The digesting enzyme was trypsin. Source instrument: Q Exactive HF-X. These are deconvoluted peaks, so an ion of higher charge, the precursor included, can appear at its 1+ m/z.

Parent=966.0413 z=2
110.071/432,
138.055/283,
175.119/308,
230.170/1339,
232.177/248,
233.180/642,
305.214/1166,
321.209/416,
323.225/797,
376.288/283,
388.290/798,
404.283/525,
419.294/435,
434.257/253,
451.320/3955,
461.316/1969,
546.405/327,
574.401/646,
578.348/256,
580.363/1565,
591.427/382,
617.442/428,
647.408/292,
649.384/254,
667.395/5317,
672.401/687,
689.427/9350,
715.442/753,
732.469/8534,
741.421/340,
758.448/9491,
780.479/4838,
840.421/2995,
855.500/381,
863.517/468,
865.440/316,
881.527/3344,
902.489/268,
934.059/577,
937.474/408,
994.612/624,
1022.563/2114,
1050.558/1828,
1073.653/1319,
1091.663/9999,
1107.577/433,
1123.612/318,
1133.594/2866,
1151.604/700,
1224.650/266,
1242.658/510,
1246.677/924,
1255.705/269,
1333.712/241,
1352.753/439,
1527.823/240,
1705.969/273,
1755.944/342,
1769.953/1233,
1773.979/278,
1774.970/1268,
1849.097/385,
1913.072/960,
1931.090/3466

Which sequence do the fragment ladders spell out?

Since the precursor at m/z 966.0413 has charge 2+, its neutral mass is 1930.068 Da.

The y ladder begins at 19.018 (water plus a proton) and is read from the C-terminus:
y1 451.320: +432.302 = K(+304.21)
y2 580.363: +129.043 = E
y3 667.395: +87.032 = S
y4 780.479: +113.084 = L/I
y5 881.527: +101.048 = T
y6 994.612: +113.085 = L/I
y7 1091.663: +97.051 = P
y8 1242.658: +150.995 = C(+47.98)
End of the y ladder to MH+: 688.42 = an unassigned stretch

b ions: N-terminus first, starting mass one proton (1.007):
b1 461.316: +460.309 = R with the terminal +304.21
b2 574.401: +113.085 = L/I
b3 689.427: +115.026 = D
b4 840.421: +150.994 = C(+47.98)
b5 937.474: +97.053 = P
b6 1050.558: +113.084 = L/I
b7 1151.604: +101.046 = T

Sequence matched: (+304.21)-RLDC(+47.98)PLTLSEK(+304.21) (theoretical mass 1930.069 Da). The steps do not tell L from I, so the letters chosen there are not shown by the ladders.

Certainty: 90%
Fragment ions: {"y1": 451.320, "y2": 580.363, "y3": 667.395, "y4": 780.479, "y5": 881.527, "y6": 994.612, "y7": 1091.663, "y8": 1242.658, "b1": 461.316, "b2": 574.401, "b3": 689.427, "b4": 840.421, "b5": 937.474, "b6": 1050.558, "b7": 1151.604, "y3-H2O": 649.384, "y5-H2O": 863.517, "y7-H2O": 1073.653, "y8-H2O": 1224.650, "b3-NH3": 672.401, "b7-H2O": 1133.594, "b8-H2O": 1246.677, "b9-H2O": 1333.712, "a2": 546.405, "a6": 1022.563, "a7": 1123.612, "intact tag": 305.214}